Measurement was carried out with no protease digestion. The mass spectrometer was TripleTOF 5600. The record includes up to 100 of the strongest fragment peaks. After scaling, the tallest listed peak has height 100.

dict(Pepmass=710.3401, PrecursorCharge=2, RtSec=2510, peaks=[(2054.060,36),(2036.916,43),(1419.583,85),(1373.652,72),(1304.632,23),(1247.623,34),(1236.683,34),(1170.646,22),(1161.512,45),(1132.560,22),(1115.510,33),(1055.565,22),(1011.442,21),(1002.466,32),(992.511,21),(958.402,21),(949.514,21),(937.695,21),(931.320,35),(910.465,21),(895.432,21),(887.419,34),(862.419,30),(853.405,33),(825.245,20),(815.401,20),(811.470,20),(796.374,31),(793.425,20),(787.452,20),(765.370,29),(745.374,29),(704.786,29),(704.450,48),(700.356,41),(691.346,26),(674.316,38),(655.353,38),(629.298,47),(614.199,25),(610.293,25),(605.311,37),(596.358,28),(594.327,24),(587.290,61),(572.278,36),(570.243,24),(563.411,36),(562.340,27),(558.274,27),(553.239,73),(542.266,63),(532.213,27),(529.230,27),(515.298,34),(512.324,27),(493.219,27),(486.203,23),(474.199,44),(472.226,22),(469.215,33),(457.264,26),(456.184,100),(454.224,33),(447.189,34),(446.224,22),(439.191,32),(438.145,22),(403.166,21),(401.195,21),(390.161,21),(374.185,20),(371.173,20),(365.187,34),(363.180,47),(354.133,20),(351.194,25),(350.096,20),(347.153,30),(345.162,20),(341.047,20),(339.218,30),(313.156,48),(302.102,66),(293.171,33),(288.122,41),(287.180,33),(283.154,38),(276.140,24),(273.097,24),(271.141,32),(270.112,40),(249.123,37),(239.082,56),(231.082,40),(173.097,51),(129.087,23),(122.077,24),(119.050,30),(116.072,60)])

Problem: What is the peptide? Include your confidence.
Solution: EFNTLIDDALDGP (0.99)

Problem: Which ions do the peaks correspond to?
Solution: y1 (116.072); y2 (173.097); y3 (288.122); y4 (401.195); y5 (472.226); y6 (587.290); y8 (815.401); b5 (605.311); b10 (1132.560); b11 (1247.623); b12 (1304.632); y3-H2O (270.112); y5-H2O (454.224); y9-H2O (910.465); b4-H2O (474.199); b6-H2O (700.356); b9-NH3 (1002.466); b10-NH3 (1115.510); a2 (249.123); a3 (363.180); int. DDA (302.102)